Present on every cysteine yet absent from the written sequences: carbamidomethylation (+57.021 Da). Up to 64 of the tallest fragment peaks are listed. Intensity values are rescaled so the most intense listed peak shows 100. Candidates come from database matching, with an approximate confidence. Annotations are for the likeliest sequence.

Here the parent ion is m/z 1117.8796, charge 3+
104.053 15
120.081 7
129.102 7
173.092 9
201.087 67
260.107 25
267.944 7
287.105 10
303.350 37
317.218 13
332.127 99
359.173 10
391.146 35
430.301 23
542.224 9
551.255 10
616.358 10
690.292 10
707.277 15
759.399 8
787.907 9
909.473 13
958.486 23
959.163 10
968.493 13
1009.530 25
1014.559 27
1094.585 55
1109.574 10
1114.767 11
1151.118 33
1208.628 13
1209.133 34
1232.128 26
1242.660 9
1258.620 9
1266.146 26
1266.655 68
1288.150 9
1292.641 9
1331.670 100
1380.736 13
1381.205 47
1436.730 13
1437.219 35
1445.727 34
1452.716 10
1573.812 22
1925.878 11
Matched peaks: M immonium 104.05, y1-H2O 129.10, a2 173.09, b2 201.09, int. MQ 260.11, y3 317.22, b3 332.13, int. MQV 359.17, int. MMQ 391.15, y4 430.30, y6 616.36, b6 690.29, y17++ 909.47, y19++ 1009.53, y10 1014.56, y21++ 1094.59, y22++ 1151.12, y23++ 1208.63, y23++ isotope 1209.13, y12 1242.66, y24++ 1266.15, y24++ isotope 1266.66, y25++ 1331.67, y26++ 1381.21, y27-NH3++ 1436.73, y15 1573.81
Proposed peptides:
- AEMMQVMDDIGLTVMLGHHEVAQAQGEIGIK (99%)
Modifications: none
Elemental formula: C142H235N39O46S4
Theoretical neutral mass: 3350.6131 Da
Error: +1.1 ppm
Bond coverage: 16 of 30
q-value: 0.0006

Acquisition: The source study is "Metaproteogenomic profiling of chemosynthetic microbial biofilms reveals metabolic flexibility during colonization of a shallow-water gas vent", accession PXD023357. The enzyme used for digestion was trypsin.